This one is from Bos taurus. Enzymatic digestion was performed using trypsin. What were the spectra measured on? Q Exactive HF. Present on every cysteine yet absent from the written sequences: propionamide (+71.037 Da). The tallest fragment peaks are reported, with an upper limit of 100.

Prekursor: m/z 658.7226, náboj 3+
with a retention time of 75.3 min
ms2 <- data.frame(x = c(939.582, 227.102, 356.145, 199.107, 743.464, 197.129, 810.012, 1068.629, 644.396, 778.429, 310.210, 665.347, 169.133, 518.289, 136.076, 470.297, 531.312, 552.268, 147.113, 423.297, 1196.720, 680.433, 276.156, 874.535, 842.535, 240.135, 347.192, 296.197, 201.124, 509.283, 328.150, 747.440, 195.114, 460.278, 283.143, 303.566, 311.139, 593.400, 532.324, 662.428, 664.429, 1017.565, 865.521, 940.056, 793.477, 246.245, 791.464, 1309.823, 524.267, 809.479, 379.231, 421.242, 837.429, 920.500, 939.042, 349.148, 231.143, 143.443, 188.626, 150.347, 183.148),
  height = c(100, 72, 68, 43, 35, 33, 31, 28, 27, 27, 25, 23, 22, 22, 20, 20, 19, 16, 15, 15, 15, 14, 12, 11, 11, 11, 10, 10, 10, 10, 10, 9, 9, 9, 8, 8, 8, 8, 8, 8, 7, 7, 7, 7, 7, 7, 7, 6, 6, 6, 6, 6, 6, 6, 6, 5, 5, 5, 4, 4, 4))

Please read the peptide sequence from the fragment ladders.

Converting the precursor at m/z 658.7226 (3+) to neutral mass gives 1973.146 Da.

y ladder from the C-terminus, baseline water + proton = 19.018:
y1 147.113: +128.095 = K
y2 276.156: +129.043 = E
y3 347.192: +71.036 = A
y4 460.278: +113.086 = L/I
y5 531.312: +71.034 = A
y6 644.396: +113.084 = L/I
y7 743.464: +99.068 = V
y8 842.535: +99.071 = V
y9 939.582: +97.047 = P
y10 1068.629: +129.047 = E
y11 1196.720: +128.091 = K
y12 1309.823: +113.103 = L/I
From: last y ion; to: whole peptide (MH+); difference: 664.33 = a gap, not read here

Series: b; read from: N-terminus; start: a proton (1.007):
b2 227.102: +226.095 = a gap, perhaps E + P
b3 356.145: +129.043 = E
b5 552.268: +196.123 = a gap, perhaps P + V
b6 665.347: +113.079 = L/I
b7 778.429: +113.082 = L/I

Combined: [226.095 Da]E[196.123 Da]LLKEPVVLALAEK. These steps give only the mass of each gap. Mass does not tell L from I, so L stands for either.

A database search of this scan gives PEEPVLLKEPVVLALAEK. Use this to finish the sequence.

226.095 Da is PE, whose residues add up to 226.095.
196.123 Da is PV, whose residues add up to 196.121.
The whole peptide comes to 1973.145 Da, against 1973.146 measured.

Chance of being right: 99%
Fragment ions:
| m/z | ion |
|---|---|
| 147.113 | y1 |
| 169.133 | int PV-28 |
| 197.129 | int PV |
| 199.107 | a2 |
| 227.102 | b2 |
| 276.156 | y2 |
| 296.197 | int PVV |
| 310.210 | int PVL |
| 328.150 | a3 |
| 347.192 | y3 |
| 356.145 | b3 |
| 423.297 | int PVLL |
| 460.278 | y4 |
| 470.297 | y9^2+ |
| 509.283 | b9-18^2+ |
| 518.289 | b9^2+ |
| 524.267 | a5 |
| 531.312 | y5 |
| 552.268 | b5 |
| 593.400 | int PVVLAL |
| 644.396 | y6 |
| 665.347 | b6 |
| 680.433 | int PVLLKE |
| 743.464 | y7 |
| 778.429 | b7 |
| 810.012 | y15^2+ |
| 842.535 | y8 |
| 865.521 | y16-18^2+ |
| 874.535 | y16^2+ |
| 939.042 | y17^2+ |
| 939.582 | y9 |
| 1017.565 | b9-18 |
| 1068.629 | y10 |
| 1196.720 | y11 |
| 1309.823 | y12 |